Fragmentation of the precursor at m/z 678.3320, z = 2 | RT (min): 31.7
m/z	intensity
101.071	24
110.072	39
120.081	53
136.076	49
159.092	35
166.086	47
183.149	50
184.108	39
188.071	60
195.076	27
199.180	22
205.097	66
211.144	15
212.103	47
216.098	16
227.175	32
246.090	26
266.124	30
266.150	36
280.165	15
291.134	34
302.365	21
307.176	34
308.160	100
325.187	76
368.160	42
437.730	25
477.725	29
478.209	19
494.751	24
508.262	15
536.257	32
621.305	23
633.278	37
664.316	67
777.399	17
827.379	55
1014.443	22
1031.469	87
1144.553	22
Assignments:
101.071 → Q immonium
110.072 → H immonium
136.076 → Y immonium
159.092 → W immonium
183.149 → int. PI-CO
184.108 → a2+
195.076 → b2-NH3+
205.097 → y1+
211.144 → int. PI
212.103 → b2+
266.124 → int. HQ
307.176 → b3-H2O+
308.160 → b3-NH3+
325.187 → b3+
368.160 → y2+
478.209 → y3-H2O+
494.751 → b9++
621.305 → y10++
633.278 → y4+
1014.443 → y8-NH3+
1031.469 → y8+
1144.553 → y9+
Shortlist:
1. NPIGNNLHQYW: 0.99
Elemental formula: C62H86N18O17
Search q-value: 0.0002
Cleavage: one end was not made by the enzyme

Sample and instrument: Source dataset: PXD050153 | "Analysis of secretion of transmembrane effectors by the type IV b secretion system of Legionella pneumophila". Material from Legionella pneumophila was analysed. Digestion: trypsin. Acquired on Q Exactive with HCD.